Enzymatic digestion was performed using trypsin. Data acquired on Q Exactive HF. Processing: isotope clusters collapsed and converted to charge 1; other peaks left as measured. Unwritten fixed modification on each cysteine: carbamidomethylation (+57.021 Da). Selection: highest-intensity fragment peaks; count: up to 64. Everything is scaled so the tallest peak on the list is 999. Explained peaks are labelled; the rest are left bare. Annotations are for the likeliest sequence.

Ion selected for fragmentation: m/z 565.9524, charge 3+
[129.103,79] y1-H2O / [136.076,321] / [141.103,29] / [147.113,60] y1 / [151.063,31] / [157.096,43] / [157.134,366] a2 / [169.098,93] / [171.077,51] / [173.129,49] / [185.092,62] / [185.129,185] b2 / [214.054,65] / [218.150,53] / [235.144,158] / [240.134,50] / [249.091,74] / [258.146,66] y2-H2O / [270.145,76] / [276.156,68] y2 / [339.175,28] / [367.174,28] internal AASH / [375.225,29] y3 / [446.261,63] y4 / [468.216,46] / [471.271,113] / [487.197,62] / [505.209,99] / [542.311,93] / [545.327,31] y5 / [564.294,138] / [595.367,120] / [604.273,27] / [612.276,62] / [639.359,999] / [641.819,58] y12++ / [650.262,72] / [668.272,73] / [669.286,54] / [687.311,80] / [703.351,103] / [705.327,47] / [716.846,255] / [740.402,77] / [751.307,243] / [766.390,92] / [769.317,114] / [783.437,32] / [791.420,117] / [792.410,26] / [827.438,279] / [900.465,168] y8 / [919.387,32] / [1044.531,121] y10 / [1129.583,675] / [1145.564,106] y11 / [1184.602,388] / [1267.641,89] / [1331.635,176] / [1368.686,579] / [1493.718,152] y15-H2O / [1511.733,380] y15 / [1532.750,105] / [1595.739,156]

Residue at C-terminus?
K (lysine).

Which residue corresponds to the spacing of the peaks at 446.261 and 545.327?
They sit 99.066 apart, and that matches valine (V) (residue mass 99.068).

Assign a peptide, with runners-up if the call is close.
ALAASHTGSPEEVAVEK
Est. probability: 0.90